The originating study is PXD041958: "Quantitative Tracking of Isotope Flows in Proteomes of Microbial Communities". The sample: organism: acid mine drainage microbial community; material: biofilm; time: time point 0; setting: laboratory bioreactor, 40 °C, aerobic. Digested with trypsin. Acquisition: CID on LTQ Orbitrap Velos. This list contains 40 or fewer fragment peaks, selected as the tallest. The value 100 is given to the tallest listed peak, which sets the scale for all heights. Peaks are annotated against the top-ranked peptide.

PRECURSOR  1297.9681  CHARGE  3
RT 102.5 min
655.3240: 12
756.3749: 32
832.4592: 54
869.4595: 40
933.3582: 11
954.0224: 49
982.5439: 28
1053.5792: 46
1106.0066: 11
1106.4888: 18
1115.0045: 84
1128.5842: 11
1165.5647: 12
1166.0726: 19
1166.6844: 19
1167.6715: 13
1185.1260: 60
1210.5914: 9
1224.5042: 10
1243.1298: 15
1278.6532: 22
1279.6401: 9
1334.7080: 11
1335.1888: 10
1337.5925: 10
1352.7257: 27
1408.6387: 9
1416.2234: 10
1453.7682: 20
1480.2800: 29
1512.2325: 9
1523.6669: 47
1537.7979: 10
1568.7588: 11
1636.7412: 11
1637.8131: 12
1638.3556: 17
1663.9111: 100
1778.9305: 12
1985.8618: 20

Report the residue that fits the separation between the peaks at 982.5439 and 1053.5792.
The distance between the peaks is 71.0353, which fits the residue mass of alanine (A), 71.0371.

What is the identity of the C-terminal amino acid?
Arginine, i.e. R.

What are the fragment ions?
y5 655.3240, y6 756.3749, y15^2 832.4592, y7 869.4595, b8 933.3582, y17^2 954.0224, y8 982.5439, y9 1053.5792, b19-H2O^2 1106.0066, b19-NH3^2 1106.4888, b19^2 1115.0045, y20^2 1128.5842, y21^2 1185.1260, b10 1224.5042, y24^2 1334.7080, b11 1337.5925, y12 1352.7257, b12 1408.6387, y25^2 1416.2234, y13 1453.7682, y26^2 1480.2800, b27^2 1512.2325, b13 1523.6669, y27^2 1537.7979, b28^2 1568.7588, b14 1636.7412, y15 1663.9111, y16 1778.9305, b17 1985.8618

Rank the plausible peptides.
MNNEESLDKYLADLSFDKDPLTGEIALLTTQHNR
Posterior probability: 0.99
Lower-ranked matches: -

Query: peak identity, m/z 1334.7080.
The m/z 1334.7080 peak is y24^2, meaning the last 24 residues (LADLSFDKDPLTGEIALLTTQHNR), charge 2+.

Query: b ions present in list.
b8, b10, b11, b12, b13, b14, b17, b19, b27 and b28.

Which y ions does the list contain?
y5, y6, y7, y8, y9, y12, y13, y15, y16, y17, y20, y21, y24, y25, y26 and y27.